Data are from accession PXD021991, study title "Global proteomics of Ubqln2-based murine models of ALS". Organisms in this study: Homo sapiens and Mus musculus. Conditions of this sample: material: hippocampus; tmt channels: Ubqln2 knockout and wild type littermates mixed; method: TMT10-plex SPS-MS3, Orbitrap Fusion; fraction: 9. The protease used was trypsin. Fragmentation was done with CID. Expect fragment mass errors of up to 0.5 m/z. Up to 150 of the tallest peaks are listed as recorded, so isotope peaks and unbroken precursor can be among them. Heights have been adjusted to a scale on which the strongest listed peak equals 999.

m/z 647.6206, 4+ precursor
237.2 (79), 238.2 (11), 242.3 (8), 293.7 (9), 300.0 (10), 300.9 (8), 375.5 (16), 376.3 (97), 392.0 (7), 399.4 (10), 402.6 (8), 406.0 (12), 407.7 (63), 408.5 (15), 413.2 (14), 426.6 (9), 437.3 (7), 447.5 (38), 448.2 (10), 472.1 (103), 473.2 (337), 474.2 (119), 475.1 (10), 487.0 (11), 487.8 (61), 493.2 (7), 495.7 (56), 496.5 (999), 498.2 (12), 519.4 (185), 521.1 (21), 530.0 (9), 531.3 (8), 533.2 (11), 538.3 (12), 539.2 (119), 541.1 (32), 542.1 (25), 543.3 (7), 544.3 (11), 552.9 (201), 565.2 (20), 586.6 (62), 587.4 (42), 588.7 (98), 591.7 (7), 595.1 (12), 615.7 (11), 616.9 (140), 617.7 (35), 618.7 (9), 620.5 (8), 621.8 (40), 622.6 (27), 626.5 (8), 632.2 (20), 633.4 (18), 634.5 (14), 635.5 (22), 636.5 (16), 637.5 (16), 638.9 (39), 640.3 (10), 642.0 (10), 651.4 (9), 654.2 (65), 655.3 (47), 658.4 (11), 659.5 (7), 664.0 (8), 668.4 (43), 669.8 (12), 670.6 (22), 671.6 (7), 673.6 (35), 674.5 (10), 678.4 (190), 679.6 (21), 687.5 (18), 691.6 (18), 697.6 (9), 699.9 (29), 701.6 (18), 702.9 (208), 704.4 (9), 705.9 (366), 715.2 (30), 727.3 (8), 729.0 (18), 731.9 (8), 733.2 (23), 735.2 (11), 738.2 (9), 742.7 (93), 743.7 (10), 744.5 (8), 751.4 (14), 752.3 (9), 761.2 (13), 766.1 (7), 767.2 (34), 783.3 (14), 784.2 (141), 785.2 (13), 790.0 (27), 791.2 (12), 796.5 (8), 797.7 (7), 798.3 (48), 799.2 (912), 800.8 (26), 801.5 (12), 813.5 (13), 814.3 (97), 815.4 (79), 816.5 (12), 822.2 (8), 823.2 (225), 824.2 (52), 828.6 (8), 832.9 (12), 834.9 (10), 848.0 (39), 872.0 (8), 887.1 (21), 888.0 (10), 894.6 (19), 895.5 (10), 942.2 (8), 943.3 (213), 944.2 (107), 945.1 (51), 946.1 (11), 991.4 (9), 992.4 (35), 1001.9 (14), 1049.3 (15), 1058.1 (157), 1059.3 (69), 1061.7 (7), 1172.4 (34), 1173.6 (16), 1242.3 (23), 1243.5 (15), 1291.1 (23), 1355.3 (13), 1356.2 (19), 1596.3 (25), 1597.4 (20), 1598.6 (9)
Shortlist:
1. [+229.1629]-EIWGVEPSDLQIPPPNLPK[+229.1629] 99%
Mods: a TMT 6/10/11-plex tag on the N-terminus and a TMT 6/10/11-plex tag on K19 | Molecular formula: C115[13C]8H193N25[15N]2O33 | Share of listed intensity explained: 55% | Protein's organism: Mus musculus | Order taken from the database: E1-I2, W3-G4, P7-D9, P13-L17
Peak labels: 376.3 = y(1); 473.2 = y(2); 496.5 = y(7)²⁺; 552.9 = y(8)²⁺; 616.9 = y(9)²⁺; 673.6 = y(10)²⁺; 823.2 = y(13)²⁺; 472.1 = b(2); 715.2 = b(4); 814.3 = b(5); 943.3 = b(6); 1242.3 = b(9); 621.8 = b(9)²⁺; 678.4 = b(10)²⁺; 742.7 = b(11)²⁺; 799.2 = b(12)²⁺; 1058.1 = b(17)²⁺; 790.0 = b(12)-H2O²⁺; 992.4 = b(16)-H2O²⁺; 474.2 = y(2) iso1; 944.2 = b(6) iso1; 1243.5 = b(9) iso1